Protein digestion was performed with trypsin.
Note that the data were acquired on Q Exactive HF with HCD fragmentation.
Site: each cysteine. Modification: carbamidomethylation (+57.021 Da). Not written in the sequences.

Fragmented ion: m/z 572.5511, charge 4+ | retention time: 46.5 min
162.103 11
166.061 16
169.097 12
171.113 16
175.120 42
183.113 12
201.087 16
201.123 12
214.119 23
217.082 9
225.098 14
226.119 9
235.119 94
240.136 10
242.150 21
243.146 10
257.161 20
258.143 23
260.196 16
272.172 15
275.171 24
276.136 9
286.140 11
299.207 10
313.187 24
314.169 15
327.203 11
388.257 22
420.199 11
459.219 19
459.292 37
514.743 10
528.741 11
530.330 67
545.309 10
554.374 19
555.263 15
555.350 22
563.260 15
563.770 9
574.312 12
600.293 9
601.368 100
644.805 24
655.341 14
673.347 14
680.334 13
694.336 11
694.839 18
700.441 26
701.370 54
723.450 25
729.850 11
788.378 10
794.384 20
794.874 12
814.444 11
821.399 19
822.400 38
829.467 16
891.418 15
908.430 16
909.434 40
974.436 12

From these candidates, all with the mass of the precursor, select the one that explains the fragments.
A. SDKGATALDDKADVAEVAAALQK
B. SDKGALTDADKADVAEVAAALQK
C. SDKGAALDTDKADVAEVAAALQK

B, i.e. SDKGALTDADKADVAEVAAALQK. Matches (b and y ions) = 13 for A, 15 for B and 13 for C.

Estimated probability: 99%
Fragment assignments: 275.17 [y2], 388.26 [y3], 459.29 [y4], 530.33 [y5], 601.37 [y6], 700.44 [y7], 829.47 [y8], 459.22 [b5], 673.35 [b7], 788.38 [b8], 974.44 [b10], 644.81 [b13++], 694.34 [b14++], 729.85 [b15++], 794.38 [b16++], 257.16 [y2-H2O], 258.14 [y2-NH3], 655.34 [b7-H2O], 214.12 [int(AAA)], 242.15 [int(GAL)], 286.14 [int(ADV)], 313.19 [int(ALQ)], 327.20 [int(AAAL)], 694.84 [b14++ isotope]